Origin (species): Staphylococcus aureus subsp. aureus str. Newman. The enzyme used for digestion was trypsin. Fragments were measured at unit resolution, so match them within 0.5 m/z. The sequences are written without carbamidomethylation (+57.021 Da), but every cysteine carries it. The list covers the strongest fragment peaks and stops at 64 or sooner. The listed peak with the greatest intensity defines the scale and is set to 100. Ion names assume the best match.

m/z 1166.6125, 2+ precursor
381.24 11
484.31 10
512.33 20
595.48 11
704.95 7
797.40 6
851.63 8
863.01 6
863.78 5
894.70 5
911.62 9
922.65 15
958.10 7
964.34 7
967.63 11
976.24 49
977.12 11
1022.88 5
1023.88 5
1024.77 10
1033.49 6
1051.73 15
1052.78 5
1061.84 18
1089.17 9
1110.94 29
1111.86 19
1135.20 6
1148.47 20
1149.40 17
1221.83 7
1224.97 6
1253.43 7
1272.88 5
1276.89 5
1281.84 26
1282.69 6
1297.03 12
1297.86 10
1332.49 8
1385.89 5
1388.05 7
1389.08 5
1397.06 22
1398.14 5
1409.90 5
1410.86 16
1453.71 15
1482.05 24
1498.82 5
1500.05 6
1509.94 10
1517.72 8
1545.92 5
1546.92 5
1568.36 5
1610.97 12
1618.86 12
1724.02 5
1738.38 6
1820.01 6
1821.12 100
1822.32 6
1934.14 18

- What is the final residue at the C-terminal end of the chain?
  It is arginine (R).

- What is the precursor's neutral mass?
  Mass (neutral) 2331.210 Da, computed as (m/z − 1.00728) × 2.

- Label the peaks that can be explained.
  381.24 -> b3-H2O, 484.31 -> a4, 512.33 -> b4, 595.48 -> y5, 851.63 -> b7, 911.62 -> y8, 922.65 -> b8, 967.63 -> y18(2+), 1024.77 -> y9, 1051.73 -> b9, 1052.78 -> b9 13C, 1089.17 -> y20-H2O(2+), 1221.83 -> b11, 1224.97 -> y11, 1281.84 -> y12, 1282.69 -> y12 13C, 1410.86 -> y13, 1482.05 -> y14, 1610.97 -> y15, 1618.86 -> b15-H2O, 1724.02 -> y16, 1821.12 -> y17, 1934.14 -> y18

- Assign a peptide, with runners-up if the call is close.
  * HFNIPIEAEGLSINTTPEAIR[Label:13C(6)15N(4)]: 0.99

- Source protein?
  3-phosphoshikimate 1-carboxyvinyltransferase (aroA, A6QH15), residues 203 to 223.

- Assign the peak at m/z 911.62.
  For m/z 911.62, the assignment is y8: the last 8 residues (NTTPEAIR), charge 1+.

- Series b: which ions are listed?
  b4, b7, b8, b9 and b11.

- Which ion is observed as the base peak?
  Assignment for m/z 1821.12: y17, i.e. the last 17 residues (PIEAEGLSINTTPEAIR), charge 1+.